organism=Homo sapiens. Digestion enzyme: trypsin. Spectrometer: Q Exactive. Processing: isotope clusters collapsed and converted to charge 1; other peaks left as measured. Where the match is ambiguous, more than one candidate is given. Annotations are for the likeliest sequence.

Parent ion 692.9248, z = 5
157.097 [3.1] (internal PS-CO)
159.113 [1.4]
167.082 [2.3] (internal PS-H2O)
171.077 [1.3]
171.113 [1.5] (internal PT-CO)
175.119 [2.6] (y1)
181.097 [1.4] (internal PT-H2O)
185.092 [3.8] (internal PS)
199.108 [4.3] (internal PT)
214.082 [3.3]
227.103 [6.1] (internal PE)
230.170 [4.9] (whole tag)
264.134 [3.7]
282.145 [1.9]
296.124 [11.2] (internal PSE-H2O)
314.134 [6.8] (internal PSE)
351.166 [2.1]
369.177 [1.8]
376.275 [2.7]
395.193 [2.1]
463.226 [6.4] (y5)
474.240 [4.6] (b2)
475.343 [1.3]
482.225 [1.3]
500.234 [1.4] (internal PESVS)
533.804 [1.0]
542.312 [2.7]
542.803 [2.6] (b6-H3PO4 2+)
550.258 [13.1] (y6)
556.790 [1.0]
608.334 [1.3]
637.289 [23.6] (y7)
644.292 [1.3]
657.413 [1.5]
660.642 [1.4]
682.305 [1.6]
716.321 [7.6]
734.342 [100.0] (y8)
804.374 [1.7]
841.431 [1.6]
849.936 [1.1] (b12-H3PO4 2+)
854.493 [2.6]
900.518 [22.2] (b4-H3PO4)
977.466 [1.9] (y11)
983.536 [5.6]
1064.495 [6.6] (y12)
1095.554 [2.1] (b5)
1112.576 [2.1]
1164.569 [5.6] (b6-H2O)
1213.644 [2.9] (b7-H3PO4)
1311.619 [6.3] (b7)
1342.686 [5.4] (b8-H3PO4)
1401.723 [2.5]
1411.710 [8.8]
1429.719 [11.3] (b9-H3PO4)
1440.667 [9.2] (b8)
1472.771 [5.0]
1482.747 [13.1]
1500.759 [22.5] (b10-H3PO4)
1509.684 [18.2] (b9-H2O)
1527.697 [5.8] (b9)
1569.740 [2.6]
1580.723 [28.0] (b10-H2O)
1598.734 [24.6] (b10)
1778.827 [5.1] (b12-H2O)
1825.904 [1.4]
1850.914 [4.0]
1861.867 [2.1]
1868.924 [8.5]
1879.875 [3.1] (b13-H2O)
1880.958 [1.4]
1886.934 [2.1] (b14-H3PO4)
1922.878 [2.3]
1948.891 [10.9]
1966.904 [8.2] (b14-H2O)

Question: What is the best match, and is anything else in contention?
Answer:
- (+229.16)-EDK(+229.16)S(+79.97)PSEESAPTTSPESVSGSVPSSGSSGR: very likely, 95%

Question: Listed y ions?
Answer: y1, y5, y6, y7, y8, y11 and y12.

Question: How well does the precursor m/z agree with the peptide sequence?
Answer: Theoretical m/z = 692.9259, thus error = -1.6 ppm.

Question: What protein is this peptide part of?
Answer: UV excision repair protein RAD23 homolog A (RAD23A, P54725), residues 120 to 149.